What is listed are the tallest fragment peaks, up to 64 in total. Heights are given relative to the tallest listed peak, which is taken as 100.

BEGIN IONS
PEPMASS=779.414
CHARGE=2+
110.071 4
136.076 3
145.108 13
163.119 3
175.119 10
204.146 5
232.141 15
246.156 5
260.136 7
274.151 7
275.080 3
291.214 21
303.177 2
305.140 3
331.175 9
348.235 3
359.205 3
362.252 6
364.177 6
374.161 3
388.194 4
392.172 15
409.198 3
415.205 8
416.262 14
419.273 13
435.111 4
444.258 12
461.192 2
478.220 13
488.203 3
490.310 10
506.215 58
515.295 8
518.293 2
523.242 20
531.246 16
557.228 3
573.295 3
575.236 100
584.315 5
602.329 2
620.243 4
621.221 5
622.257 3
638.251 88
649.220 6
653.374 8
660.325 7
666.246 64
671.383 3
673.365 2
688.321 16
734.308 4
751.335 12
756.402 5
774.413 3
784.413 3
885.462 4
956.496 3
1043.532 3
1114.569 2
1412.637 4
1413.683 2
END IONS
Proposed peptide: (+144.10)-EGIASATMYAGAK(+144.10), secure, 99%
Mods: an iTRAQ 4-plex tag on the N-terminus and an iTRAQ 4-plex tag on K13
Elemental formula: C62[13C]6H112N16[15N]2O21S
Calculated mass: 1556.8112 Da
Explained intensity: 23%
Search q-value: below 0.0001
Protein match: Cytosolic 5'-nucleotidase 1B (Nt5c1b, Q91YE9)
Location: 402-414
Species: Mus musculus
Residues the ladder does not order: none
Ion assignments:
136.076,imm(Y)
145.108,tag ion
246.156,a1
274.151,b1
291.214,y1
303.177,a2
331.175,b2
362.252,y2
416.262,a3
419.273,y3
444.258,b3
490.310,y4
515.295,b4
584.315,b5-H2O
602.329,b5
653.374,y5
673.365,b6
756.402,b7-H2O
774.413,b7
784.413,y6
885.462,y7
956.496,y8
1043.532,y9
1114.569,y10

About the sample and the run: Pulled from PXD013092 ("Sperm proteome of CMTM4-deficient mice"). Sample: Mus musculus. Experimental condition: material: sperm; itraq mix: Cmtm4 knockout and wild type. The digesting enzyme was trypsin. For these measurements the instrument was Q Exactive.